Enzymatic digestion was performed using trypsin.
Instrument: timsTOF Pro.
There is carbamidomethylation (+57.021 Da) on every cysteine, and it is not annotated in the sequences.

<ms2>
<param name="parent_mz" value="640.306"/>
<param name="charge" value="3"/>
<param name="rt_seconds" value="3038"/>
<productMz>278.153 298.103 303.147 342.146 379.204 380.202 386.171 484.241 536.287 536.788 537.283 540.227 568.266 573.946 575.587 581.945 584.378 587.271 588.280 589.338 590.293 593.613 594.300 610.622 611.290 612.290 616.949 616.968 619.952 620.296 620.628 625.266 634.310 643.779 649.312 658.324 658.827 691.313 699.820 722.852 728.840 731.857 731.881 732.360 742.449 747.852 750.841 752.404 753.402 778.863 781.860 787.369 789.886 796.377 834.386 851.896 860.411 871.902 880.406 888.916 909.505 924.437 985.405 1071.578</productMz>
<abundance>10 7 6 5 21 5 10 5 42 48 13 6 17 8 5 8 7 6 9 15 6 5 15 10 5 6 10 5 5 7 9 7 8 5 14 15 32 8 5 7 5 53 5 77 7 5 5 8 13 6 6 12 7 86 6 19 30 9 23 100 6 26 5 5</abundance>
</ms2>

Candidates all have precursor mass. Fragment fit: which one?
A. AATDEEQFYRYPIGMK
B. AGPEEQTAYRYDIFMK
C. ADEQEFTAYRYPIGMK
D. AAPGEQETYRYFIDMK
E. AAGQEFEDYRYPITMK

Candidate E: AAGQEFEDYRYPITMK. Tally of matched b and y ions: 3 for A, 4 for B, 2 for C, 3 for D and 12 for E.

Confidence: 0.99
Annotated peaks:
ion	m/z
y2	278.153
y3	379.204
y8²⁺	536.287
y8²⁺ iso1	536.788
y5	589.338
prec-H2O³⁺	634.310
y10-H2O²⁺	649.312
y10²⁺	658.324
y11-H2O²⁺	722.852
y11²⁺	731.857
y11²⁺ iso1	732.360
y6	752.404
y12-H2O²⁺	787.369
y12²⁺	796.377
y13-NH3²⁺	851.896
y13²⁺	860.411
y14-NH3²⁺	880.406
y14²⁺	888.916
y15²⁺	924.437
y8	1071.578